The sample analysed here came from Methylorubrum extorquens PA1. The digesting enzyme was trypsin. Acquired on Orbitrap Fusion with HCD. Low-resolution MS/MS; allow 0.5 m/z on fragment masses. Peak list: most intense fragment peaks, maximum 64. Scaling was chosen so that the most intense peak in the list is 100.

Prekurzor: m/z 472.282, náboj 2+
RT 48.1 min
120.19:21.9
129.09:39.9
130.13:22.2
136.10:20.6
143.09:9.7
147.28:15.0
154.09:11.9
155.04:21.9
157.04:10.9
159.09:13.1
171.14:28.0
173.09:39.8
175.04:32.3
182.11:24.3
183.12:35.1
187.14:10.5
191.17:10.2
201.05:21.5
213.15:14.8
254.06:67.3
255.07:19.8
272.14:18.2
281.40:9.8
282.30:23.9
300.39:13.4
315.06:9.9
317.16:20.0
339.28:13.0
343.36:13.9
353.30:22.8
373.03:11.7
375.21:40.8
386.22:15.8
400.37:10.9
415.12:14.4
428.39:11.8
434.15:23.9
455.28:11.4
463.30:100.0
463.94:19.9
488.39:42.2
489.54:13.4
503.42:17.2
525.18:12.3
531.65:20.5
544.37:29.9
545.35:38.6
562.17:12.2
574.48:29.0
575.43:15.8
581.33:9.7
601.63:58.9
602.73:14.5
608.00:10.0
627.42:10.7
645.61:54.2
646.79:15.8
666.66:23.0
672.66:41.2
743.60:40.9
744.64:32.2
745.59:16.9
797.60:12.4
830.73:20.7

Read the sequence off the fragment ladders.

The precursor at m/z 472.282 with charge 2+ has a neutral mass of 942.549 Da.

y series, C-terminal residue first, counted from water plus a proton (19.018):
y1 175.04: +156.02 = R
y3 375.21: +200.17 = maybe A + E, or L/I + S, or T + V; order not shown
y4 488.39: +113.18 = L/I
y5 601.63: +113.24 = L/I
y6 672.66: +71.03 = A
y7 743.60: +70.94 = A
y8 830.73: +87.13 = S
From the last y ion to the whole peptide (MH+): 112.83 = L/I

b ions read from the N-terminal end; the starting point is a proton (1.007):
b2 201.05: +200.04 = maybe A + E, or L/I + S, or T + V; order not shown
b3 272.14: +71.09 = A
b4 343.36: +71.22 = A

Partial sequence: LSAALL[gap 200.17]R. Each L may be isoleucine.

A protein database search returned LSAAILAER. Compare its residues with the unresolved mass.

Gap 200.17 -> AE (200.080)
The peptide's calculated mass is 942.550 Da.

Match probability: 0.99
Peak annotations:
| m/z | ion |
|---|---|
| 175.04 | y1+ |
| 375.21 | y3+ |
| 488.39 | y4+ |
| 601.63 | y5+ |
| 672.66 | y6+ |
| 743.60 | y7+ |
| 830.73 | y8+ |
| 201.05 | b2+ |
| 272.14 | b3+ |
| 343.36 | b4+ |
| 183.12 | b2-H2O+ |
| 173.09 | a2+ |
| 463.30 | prec-H2O++ |
| 489.54 | y4+ M+1 |
| 602.73 | y5+ M+1 |